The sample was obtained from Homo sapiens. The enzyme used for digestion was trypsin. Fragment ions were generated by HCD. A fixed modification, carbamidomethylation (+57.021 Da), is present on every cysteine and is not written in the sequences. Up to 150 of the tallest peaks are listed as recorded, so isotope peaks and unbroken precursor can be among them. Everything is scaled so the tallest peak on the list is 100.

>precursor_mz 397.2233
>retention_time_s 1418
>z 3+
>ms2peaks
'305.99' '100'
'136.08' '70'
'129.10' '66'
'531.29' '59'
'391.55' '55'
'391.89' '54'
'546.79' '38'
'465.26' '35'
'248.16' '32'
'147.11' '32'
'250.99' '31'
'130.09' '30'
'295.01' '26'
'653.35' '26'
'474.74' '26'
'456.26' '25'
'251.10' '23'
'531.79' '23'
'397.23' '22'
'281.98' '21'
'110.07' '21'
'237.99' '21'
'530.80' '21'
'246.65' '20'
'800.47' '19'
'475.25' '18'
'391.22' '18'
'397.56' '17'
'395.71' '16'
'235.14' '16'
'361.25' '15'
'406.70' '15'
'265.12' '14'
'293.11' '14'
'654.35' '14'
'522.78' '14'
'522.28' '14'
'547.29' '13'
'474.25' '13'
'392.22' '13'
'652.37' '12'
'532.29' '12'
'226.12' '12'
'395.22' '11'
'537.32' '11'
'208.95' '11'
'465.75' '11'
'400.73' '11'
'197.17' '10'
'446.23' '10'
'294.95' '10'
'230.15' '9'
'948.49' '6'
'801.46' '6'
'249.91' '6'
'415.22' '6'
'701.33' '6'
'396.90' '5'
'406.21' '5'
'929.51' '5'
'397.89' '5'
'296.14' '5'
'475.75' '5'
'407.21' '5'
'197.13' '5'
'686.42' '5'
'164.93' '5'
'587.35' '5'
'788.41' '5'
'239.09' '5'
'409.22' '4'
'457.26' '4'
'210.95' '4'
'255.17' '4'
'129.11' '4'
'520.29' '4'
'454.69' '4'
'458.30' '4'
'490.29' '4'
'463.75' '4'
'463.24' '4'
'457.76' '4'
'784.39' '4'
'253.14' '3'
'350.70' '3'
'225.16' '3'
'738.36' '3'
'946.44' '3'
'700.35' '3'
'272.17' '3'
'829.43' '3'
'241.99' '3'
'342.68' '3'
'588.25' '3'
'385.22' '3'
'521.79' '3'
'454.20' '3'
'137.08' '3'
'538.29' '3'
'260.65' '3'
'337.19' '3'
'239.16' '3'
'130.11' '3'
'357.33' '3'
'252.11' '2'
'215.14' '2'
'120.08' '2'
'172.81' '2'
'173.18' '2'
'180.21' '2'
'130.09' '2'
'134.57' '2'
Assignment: KLGTHYQ[+0.9840]ITK (prob. 0.99)
Matched intensity: 54%
Backbone bonds with an ion: 8 of 9
Source protein: Protein O-glucosyltransferase 1 (POGLUT1, Q8NBL1)
Residues: 84-93
Organism: Homo sapiens
Observed mass: 1188.648 Da
Residues whose order the peaks leave open: T4-H5
Assigned peaks: 110.07: immonium H, 129.10: y1-H2O+, 130.09: y1-NH3+, 136.08: immonium Y, 137.08: immonium Y M+1, 147.11: y1+, 197.13: int(IT-H2O), 215.14: int(IT), 225.16: b2-NH3+, 230.15: y2-H2O+, 248.16: y2+, 260.65: b5-NH3++, 265.12: int(YQ[+0.9840]-CO), 293.11: int(YQ[+0.9840]), 296.14: int(GTH), 350.70: b6++, 361.25: y3+, 391.22: p-H2O+++, 391.55: p-NH3+++, 391.89: p-NH3+++ M+1, 397.23: p+++, 397.56: p+++ M+1, 397.89: p+++ M+2, 406.21: b7-H2O++, 406.70: b7-NH3++, 407.21: b7-NH3++ M+1, 415.22: b7++, 446.23: y7++, 463.24: b8-NH3++, 463.75: b8-NH3++ M+1, 465.75: y8-H2O++, 474.74: y8++, 475.25: y8++ M+1, 475.75: y8++ M+2, 490.29: y4+, 520.29: b5-NH3+, 522.28: b9++, 522.78: y9-NH3++, 531.29: y9++, 531.79: y9++ M+1, 532.29: y9++ M+2, 537.32: b5+, 653.35: y5+, 654.35: y5+ M+1, 829.43: b7+, 948.49: y8+